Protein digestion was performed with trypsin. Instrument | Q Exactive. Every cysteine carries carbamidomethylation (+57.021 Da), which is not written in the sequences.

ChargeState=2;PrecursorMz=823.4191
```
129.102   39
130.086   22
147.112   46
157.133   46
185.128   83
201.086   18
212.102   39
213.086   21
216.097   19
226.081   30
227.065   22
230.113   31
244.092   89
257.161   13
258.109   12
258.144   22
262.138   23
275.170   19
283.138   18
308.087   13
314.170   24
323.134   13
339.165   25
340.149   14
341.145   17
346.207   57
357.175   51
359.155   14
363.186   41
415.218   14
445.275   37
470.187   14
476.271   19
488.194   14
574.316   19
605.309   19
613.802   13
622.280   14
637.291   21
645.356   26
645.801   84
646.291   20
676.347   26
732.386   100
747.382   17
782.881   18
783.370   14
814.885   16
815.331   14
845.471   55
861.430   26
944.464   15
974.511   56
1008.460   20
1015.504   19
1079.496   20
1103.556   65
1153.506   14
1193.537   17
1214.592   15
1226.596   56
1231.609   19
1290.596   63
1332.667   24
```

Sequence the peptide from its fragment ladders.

A neutral mass of 1644.824 Da follows from the precursor at m/z 823.4191 with charge 2+.

From the C-terminus, the y series, with water plus one proton (19.018) as its origin:
y1 147.112: +128.094 = K
y2 275.170: +128.058 = Q
y3 346.207: +71.037 = A
y4 445.275: +99.068 = V
y5 574.316: +129.041 = E
y6 645.356: +71.040 = A
y7 732.386: +87.030 = S
y8 845.471: +113.085 = L/I
y9 974.511: +129.040 = E
y10 1103.556: +129.045 = E
y11 1231.609: +128.053 = Q
y12 1332.667: +101.058 = T
From the last y ion to the whole peptide (MH+): 313.16 = a gap, not read here

b series, read from the N-terminus, starting from a proton (1.007):
b2 185.128: +184.121 = maybe A + L/I; order not shown
b3 314.170: +129.042 = E
b4 415.218: +101.048 = T

Combined: <gap 184.121>ETQEELSAEVAQK. These steps give only the mass of each gap. Leu and Ile weigh the same, so both are written L.

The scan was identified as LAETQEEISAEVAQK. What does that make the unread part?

184.121 = LA (calculated 184.121)
Whole peptide: calculated 1644.821 Da, measured 1644.824.

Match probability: 0.99
What each peak is: y1 (147.112), y2 (275.170), y3 (346.207), y4 (445.275), y5 (574.316), y6 (645.356), y7 (732.386), y8 (845.471), y9 (974.511), y10 (1103.556), y11 (1231.609), y12 (1332.667), b2 (185.128), b3 (314.170), b4 (415.218), y1-H2O (129.102), y1-NH3 (130.086), y2-H2O (257.161), y2-NH3 (258.144), y11-NH3 (1214.592), a2 (157.133), internal-ETQ-H2O (341.145), internal-ETQ (359.155), internal-ETQE (488.194)
Probable second peptide in the scan: QDLPNAM(ox)NAAEITDK (2+, m/z 823.89): b2 (244.092), y2 (262.138), b3 (357.175), y3 (363.186), y4 (476.271), y5 (605.309), y6 (676.347), y7 (747.382), y8 (861.430), y9 (1008.460), y10 (1079.496), y11 (1193.537), y12 (1290.596)